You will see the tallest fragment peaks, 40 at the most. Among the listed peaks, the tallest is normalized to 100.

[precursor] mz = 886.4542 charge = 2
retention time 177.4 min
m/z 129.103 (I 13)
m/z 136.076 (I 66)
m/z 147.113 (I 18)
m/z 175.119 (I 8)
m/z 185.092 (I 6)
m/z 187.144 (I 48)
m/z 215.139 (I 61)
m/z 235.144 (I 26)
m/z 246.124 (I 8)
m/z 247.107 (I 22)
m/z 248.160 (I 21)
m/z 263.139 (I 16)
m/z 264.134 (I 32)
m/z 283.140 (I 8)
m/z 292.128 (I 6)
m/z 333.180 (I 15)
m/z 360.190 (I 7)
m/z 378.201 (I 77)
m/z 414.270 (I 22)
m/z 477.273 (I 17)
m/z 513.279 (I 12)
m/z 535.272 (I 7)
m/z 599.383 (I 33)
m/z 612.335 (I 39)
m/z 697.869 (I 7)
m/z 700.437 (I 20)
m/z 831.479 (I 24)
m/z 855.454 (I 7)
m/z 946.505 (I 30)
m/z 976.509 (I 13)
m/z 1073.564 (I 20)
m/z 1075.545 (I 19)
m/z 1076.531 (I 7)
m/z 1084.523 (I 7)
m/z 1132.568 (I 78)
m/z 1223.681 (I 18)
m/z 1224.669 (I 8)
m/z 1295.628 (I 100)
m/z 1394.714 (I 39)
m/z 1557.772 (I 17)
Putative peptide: TLYVYGEDMTPTLLR, near certain
Mods: none | Formula: C80H126N18O25S | Calculated monoisotopic mass: 1770.8862 Da | Precursor mass error: +4.3 ppm | Share of listed intensity explained: 69% | Backbone bonds with an ion: 10 of 14 | Observed mass: 1770.894 Da | Order not shown by the fragments: T1-L2, P11-L14
Peaks accounted for: 1295.628 y11 | 1132.568 y10 | 378.201 b3 | 136.076 immonium Y | 215.139 b2 | 187.144 a2 | 1394.714 y12 | 599.383 y5 | 946.505 y8 | 235.144 internal YV-CO | 831.479 y7 | 700.437 y6 | 1075.545 y9 | 477.273 b4 | 1557.772 y13 | 263.139 internal YV | 175.119 y1 | 360.190 b3-H2O

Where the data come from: The specimen is from Homo sapiens. Sample details: material: peripheral blood mononuclear cell nuclear extract; treatment: none (nuclear proteome); extract: nuclear extract, FASP digest; method: label-free, SAX fractionation; fraction: SAX pH 4. Frag. method: HCD.